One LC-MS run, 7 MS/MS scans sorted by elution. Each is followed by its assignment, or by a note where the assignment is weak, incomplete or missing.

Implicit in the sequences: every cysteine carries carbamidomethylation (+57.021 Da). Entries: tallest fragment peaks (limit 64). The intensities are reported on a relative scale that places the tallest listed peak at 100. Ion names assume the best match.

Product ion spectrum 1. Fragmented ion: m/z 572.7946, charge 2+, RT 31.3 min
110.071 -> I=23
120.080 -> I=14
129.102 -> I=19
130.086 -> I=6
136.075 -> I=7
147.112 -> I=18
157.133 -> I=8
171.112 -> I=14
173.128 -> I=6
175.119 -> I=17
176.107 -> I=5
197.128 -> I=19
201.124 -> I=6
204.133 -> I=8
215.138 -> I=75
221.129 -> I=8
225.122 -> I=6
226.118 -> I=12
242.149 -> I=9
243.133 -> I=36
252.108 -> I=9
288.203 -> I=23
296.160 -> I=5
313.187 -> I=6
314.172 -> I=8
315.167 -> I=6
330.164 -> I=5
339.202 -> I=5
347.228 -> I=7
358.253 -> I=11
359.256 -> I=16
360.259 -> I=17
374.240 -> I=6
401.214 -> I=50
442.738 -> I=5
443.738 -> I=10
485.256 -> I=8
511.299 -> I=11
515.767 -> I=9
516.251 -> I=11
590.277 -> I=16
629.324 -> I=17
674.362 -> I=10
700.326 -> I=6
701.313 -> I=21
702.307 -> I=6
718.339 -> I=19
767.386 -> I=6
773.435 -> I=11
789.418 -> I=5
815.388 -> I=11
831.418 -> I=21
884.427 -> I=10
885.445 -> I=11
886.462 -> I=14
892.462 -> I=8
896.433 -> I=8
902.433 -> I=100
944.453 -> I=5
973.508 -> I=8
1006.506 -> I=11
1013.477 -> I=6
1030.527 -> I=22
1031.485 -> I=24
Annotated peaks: 129.102 [y1-H2O], 130.086 [y1-NH3], 147.112 [y1], 204.133 [y2], 215.138 [a2], 225.122 [b2-H2O], 243.133 [b2], 296.160 [b3-H2O], 313.187 [internal ALQ], 314.172 [b3], 315.167 [y3-H2O], 590.277 [y5], 700.326 [y6-H2O], 701.313 [y6-NH3], 718.339 [y6], 831.418 [y7]
Top candidate: ELALQQEEGK
How sure: very strong, 99%
Calculated mass: 1143.5772 Da
Matched intensity: 30%
Protein match: Mitochondrial chaperone BCS1 (BCS1L, Q9Y276)
Probable co-eluting peptide: IGAEVYHNLK (2+, m/z 572.31): 171.112 [b2], 242.149 [b3], 374.240 [y3], 511.299 [y4], 674.362 [y5], 884.427 [b8], 973.508 [y8], 1030.527 [y9]

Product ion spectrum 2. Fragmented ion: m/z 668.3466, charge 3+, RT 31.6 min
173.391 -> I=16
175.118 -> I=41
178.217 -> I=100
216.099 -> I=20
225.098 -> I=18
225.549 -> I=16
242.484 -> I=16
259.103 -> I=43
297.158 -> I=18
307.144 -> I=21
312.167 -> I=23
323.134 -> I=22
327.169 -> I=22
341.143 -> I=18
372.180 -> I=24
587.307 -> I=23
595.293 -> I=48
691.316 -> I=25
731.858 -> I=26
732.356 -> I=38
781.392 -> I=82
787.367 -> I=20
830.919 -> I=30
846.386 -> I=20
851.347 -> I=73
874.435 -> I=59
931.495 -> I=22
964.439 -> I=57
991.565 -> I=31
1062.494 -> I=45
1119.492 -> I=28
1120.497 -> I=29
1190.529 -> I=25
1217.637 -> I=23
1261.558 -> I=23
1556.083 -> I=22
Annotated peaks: 175.118 [y1], 595.293 [y5], 731.858 [y13++], 732.356 [y13++ iso1], 781.392 [y14++], 830.919 [y15++], 874.435 [y16++], 1062.494 [y9]
Top candidate: AAISVVTAEVHDSKPHEGR
How sure: strong, 90%
Calculated mass: 2002.0232 Da
Matched intensity: 32%
Protein match: Tyrosine-protein kinase Mer (MERTK, Q12866)

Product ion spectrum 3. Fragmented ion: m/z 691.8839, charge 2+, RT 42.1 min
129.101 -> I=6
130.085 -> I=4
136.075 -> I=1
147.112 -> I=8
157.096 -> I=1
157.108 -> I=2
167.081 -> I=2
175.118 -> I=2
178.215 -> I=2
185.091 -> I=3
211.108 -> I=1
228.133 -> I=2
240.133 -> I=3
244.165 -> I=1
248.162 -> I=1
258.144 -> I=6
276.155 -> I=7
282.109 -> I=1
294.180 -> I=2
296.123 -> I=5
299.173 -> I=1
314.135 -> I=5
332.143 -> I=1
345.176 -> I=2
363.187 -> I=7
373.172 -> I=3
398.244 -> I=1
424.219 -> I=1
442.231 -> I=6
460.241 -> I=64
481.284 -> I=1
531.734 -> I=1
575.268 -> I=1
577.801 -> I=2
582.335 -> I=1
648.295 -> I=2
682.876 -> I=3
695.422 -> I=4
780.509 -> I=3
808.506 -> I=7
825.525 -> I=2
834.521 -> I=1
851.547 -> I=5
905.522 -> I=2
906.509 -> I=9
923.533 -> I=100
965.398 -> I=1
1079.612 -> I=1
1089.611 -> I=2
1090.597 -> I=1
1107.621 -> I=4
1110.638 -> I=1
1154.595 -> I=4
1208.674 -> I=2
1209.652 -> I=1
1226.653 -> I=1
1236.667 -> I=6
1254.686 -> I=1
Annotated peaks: 129.101 [y1-H2O], 130.085 [y1-NH3], 147.112 [y1], 157.096 [internal GV], 240.133 [b2], 296.123 [internal PES-H2O], 314.135 [internal PES], 345.176 [y6++], 363.187 [y3], 398.244 [b8++], 442.231 [y4-H2O], 460.241 [y4], 682.876 [p-H2O++], 905.522 [b9-H2O], 906.509 [b9-NH3], 923.533 [b9], 1236.667 [b12], 1254.686 [y12-NH3]
Top candidate: (-17.03)-QKGVGLKTQPESK
How sure: weak, 55%
Other possibilities: (-17.03)-QKGVGLKTQPSEK [weak, 40%]
The order of two neighbouring residues is in doubt.

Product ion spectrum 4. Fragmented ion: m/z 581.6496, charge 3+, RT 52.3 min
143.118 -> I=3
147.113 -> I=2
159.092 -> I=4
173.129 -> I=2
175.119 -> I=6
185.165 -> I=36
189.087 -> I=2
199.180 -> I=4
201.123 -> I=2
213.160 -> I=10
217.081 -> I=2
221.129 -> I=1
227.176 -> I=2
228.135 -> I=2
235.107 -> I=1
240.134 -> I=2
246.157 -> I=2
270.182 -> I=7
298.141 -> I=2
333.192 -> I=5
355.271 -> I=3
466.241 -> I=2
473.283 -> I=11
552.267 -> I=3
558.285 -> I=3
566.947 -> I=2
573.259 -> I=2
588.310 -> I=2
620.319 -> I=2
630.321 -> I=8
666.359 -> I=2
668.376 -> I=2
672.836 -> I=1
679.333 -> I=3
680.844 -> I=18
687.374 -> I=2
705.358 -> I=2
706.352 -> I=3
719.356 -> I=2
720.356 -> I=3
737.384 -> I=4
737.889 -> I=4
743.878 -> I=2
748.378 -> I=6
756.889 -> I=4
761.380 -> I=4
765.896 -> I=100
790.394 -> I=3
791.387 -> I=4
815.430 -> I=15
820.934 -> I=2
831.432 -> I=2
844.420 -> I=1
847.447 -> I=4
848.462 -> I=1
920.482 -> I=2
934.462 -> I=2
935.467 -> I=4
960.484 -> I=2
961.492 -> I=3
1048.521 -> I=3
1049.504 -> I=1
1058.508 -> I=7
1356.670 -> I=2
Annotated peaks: 175.119 [y1], 185.165 [a2], 213.160 [b2], 228.135 [internal QV], 246.157 [y2], 270.182 [b3], 473.283 [y4], 588.310 [y5], 630.321 [y11++], 680.844 [y12++], 687.374 [y6], 737.384 [y13++], 737.889 [y13++ iso1], 756.889 [y14-H2O++], 765.896 [y14++], 815.430 [y15++]
Top candidate: LVGLTGTREEVDQVAR
How sure: very strong, 99%
Calculated mass: 1741.9323 Da
Matched intensity: 65%
Protein match: Protein SCO1 homolog, mitochondrial (SCO1, O75880)

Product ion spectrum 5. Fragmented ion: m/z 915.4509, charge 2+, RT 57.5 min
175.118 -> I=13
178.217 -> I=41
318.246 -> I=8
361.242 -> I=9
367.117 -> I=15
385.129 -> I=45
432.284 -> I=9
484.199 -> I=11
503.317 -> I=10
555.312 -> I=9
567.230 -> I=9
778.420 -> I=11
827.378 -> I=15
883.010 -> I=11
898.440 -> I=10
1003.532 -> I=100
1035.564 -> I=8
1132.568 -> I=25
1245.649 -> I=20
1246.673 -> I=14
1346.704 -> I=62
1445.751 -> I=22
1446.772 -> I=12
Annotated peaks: 175.118 [y1], 367.117 [b3-H2O], 385.129 [b3], 484.199 [b4], 567.230 [b5-H2O], 778.420 [y6], 827.378 [b7], 1003.532 [y9], 1132.568 [y10], 1245.649 [y11], 1346.704 [y12], 1445.751 [y13]
Top candidate: CSHVTLEPGANQITFR
How sure: strong, 90%
Calculated mass: 1828.8890 Da
Matched intensity: 71%
Protein match: Trafficking protein particle complex subunit 10 (TRAPPC10, P48553)

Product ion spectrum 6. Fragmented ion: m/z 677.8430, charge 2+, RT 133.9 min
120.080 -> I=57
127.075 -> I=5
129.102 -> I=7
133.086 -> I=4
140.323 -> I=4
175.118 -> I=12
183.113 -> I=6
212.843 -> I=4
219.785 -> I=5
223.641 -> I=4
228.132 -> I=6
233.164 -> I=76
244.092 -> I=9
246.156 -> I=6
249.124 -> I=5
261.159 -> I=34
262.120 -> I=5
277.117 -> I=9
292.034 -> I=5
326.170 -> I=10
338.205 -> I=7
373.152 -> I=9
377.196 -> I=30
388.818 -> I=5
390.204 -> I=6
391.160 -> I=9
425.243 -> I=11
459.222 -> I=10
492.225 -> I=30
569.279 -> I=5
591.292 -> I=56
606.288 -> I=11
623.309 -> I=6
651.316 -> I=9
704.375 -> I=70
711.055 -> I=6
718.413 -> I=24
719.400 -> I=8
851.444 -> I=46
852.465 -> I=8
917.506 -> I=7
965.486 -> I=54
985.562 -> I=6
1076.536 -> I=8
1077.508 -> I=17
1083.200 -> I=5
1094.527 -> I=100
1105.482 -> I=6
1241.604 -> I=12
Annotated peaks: 120.080 [imm F], 175.118 [y1], 233.164 [a2], 244.092 [internal EN], 246.156 [y2], 249.124 [internal FE-CO], 261.159 [b2], 262.120 [internal NF], 277.117 [internal FE], 373.152 [internal FEN-H2O], 377.196 [y3], 390.204 [b3], 391.160 [internal FEN], 492.225 [y4], 591.292 [y5], 651.316 [b5], 704.375 [y6], 851.444 [y7], 965.486 [y8], 1077.508 [y9-NH3], 1094.527 [y9], 1241.604 [y10]
Top candidate: LFENFLVDMAR
How sure: very strong, 99%
Calculated mass: 1353.6751 Da
Matched intensity: 77%
Protein match: Inositol 1,4,5-trisphosphate-gated calcium channel ITPR2 (ITPR2, Q14571)

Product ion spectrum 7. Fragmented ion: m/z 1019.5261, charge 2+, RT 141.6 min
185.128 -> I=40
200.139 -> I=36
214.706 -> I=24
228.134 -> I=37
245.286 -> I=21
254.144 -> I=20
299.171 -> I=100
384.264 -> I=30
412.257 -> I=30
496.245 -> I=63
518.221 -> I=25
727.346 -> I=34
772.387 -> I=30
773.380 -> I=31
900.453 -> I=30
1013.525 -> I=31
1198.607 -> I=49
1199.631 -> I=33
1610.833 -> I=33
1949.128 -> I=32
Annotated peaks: 185.128 [b2], 200.139 [internal LN-CO], 228.134 [internal LN], 299.171 [b3], 412.257 [b4], 496.245 [y4], 772.387 [y6], 900.453 [y7], 1013.525 [y8], 1198.607 [y10]
Top candidate: ALNIAEDLGQIQYIFSDK
How sure: strong, 85%
Calculated mass: 2037.0419 Da
Matched intensity: 61%

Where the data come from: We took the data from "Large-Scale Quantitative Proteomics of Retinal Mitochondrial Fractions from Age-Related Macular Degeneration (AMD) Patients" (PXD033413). Species of origin: Homo sapiens. The sample: material: retinal pigment epithelium, organelle-enriched fraction; clinical group: no AMD (Minnesota Grading System stage 1). Protease for the digest: trypsin. Tandem mass spectra were obtained on Orbitrap Fusion Lumos.